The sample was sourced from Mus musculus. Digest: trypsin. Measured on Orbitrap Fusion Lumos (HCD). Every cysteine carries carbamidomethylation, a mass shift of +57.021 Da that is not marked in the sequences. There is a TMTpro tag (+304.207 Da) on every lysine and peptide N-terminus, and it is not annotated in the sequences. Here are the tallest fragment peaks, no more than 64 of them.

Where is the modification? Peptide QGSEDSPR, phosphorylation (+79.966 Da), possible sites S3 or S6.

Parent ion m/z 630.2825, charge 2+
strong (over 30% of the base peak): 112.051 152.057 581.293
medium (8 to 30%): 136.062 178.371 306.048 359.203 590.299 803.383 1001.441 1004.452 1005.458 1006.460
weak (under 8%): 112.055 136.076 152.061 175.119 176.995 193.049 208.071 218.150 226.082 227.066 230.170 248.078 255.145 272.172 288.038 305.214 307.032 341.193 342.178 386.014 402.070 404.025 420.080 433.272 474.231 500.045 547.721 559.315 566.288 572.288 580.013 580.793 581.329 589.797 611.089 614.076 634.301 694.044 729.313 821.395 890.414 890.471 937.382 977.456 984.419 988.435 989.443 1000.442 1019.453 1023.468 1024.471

Localization to S3 is in line with y3 at 359.203 and y4 at 474.231; localization to S6 is not. Result: site S3, QGS(ph)EDSPR.

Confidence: very high, 99%
Fragment matches: {"175.119": "y1", "255.145": "y2-NH3", "272.172": "y2", "305.214": "cleaved tag", "341.193": "y3-H2O", "342.178": "y3-NH3", "359.203": "y3", "433.272": "b1", "474.231": "y4", "559.315": "b3-H3PO4", "581.293": "precursor-H3PO4²⁺", "729.313": "y7-H3PO4", "803.383": "b5-H3PO4", "890.414": "b6-H3PO4"}